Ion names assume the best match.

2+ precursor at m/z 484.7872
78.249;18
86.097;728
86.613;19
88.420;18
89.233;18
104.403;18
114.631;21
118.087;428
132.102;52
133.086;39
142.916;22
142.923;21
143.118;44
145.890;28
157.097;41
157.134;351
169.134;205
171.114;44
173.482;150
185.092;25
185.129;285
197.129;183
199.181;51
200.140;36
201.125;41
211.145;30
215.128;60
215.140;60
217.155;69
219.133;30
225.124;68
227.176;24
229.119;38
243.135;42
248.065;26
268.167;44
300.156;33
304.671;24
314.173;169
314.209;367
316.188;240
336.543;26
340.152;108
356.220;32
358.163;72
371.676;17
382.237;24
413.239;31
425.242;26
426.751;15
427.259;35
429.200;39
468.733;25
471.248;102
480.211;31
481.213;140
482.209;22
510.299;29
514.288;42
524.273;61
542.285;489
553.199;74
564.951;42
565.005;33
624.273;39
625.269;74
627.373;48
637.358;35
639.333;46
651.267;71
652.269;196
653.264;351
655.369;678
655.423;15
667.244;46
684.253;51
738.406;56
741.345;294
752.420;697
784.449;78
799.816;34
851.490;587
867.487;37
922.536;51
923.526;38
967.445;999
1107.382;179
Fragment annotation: 86.10 Imm-L/I; 118.09 y(1); 157.13 a(2); 169.13 internal PV-CO; 185.13 b(2); 197.13 internal PV; 201.13 internal ID-CO; 211.15 internal IP; 215.14 internal IE-CO; 217.16 y(2); 225.12 internal IE-H2O; 229.12 internal ID; 243.14 internal IE; 314.17 b(3); 314.21 y(3); 340.15 internal EID-H2O; 356.22 internal IEI; 358.16 internal EID; 425.24 internal DIPV; 427.26 b(4); 471.25 internal IEID; 514.29 a(5); 524.27 b(5)-H2O; 542.29 b(5); 627.37 a(6); 637.36 b(6)-H2O; 655.37 b(6); 752.42 b(7); 784.45 y(7); 851.49 b(8)
Ranked matches: {"AIEIDIPVV": "99%"}
Formula: C45H77N9O14; Error: +0.9 ppm; Matched intensity: 59%; Bond coverage: 7 of 8; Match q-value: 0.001; Taxon: Homo sapiens; Stretches of unproven order: A1-I2

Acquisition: The sample comes from Homo sapiens. Experimental condition: run type: fraction series; strain: SK-N-MC expressing HLA-A*02:01; material: cells; health: Ewing sarcoma; treatment: untreated; extract: HLA class I peptides (bb7.2 immunoprecipitation); fraction: 3. Was there a digestion step? No, the peptides were measured without protease treatment. Measured on Orbitrap Fusion.